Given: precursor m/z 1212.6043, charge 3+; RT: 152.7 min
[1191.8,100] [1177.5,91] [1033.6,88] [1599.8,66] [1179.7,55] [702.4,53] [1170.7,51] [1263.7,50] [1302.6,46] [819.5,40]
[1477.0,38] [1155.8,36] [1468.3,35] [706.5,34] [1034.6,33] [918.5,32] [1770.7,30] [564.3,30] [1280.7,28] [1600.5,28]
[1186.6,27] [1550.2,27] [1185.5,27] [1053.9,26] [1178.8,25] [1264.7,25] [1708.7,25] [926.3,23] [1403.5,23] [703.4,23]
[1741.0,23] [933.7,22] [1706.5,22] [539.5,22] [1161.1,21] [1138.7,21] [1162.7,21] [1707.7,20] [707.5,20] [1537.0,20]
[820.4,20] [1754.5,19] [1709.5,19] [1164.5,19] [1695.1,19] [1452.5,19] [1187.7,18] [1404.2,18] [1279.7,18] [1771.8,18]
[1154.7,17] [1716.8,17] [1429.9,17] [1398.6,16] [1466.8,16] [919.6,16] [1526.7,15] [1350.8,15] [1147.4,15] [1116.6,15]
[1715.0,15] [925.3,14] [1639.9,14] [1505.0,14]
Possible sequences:
  [TMTpro]-SGDAAIVDMVPGK[TMTpro]PM[Dioxidation]C[Carbamidomethyl]VESFSDYPPLGR [speculative]
Precursor neutral mass: 3634.791 Da
Peak annotations:
539.5	y5
702.4	y6
1526.7	y13
1302.6	y20²⁺
1537.0	y25²⁺
564.3	b3
706.5	b5
819.5	b6
918.5	b7
1033.6	b8
1164.5	b9
1263.7	b10
1185.5	b17²⁺
1350.8	y21-H2O²⁺
1138.7	y10 or y17²⁺
703.4	y6 isotope
707.5	b5 isotope
820.4	b6 isotope
919.6	b7 isotope
1034.6	b8 isotope
1264.7	b10 isotope

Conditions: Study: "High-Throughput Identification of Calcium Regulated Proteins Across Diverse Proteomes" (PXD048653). The sample comes from Homo sapiens. Proteolytic enzyme: trypsin. Fragmentation was carried out by CID, with Orbitrap Eclipse as the instrument. Fragment m/z values are accurate only to about 0.5.